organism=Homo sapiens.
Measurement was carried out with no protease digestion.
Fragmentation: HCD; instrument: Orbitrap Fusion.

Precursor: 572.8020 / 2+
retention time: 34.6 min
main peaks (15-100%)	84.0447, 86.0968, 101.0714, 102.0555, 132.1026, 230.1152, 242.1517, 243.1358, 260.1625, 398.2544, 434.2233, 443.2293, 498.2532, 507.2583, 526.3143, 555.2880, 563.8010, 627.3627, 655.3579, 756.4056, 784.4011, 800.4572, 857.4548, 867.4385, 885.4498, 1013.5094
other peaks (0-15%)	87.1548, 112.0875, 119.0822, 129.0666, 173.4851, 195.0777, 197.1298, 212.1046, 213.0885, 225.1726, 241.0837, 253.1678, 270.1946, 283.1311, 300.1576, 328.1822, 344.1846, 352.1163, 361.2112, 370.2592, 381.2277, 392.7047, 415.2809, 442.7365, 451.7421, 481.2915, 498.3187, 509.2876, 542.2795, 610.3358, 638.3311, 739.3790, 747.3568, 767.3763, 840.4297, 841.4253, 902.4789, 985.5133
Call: RLQQEETQL [99%]
Chemical formula: C47H81N15O18
Theoretical neutral mass: 1143.5884 Da
Cleavages seen: 7 of 8
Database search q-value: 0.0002
Protein match: Epidermal growth factor receptor substrate 15-like 1 (EPS15L1, Q9UBC2)
Position in protein: 507-515
Measured neutral mass: 1143.589 Da
Residues the ladder does not order: R1-L2
Marked peaks: b6 at 784.4011, b7 at 885.4498, b5 at 655.3579, b8^2 at 507.2583, b4 at 526.3143, imm. E-18 at 84.0447, b3 at 398.2544, p-18^2 at 563.8010, b8-18^2 at 498.2532, b8 at 1013.5094, a6 at 756.4056, y2-17 at 243.1358, y2-18 at 242.1517, imm. L/I at 86.0968, imm. Q at 101.0714, a5 at 627.3627, b7^2 at 443.2293, b7-18 at 867.4385, TQ internal at 230.1152, y1 at 132.1026, y2 at 260.1625, imm. E at 102.0555, b7-18^2 at 434.2233, a7 at 857.4548, b2 at 270.1946, y3 at 361.2112, a4 at 498.3187, TQ-18 internal at 212.1046, b5-17 at 638.3311, y3-17 at 344.1846, a8 at 985.5133, b6-17 at 767.3763, b4-17 at 509.2876, b6^2 at 392.7047, a3 at 370.2592, b2-17 at 253.1678, b3-17 at 381.2277, imm. R-17 at 112.0875, y6 at 747.3568, b5^2 at 328.1822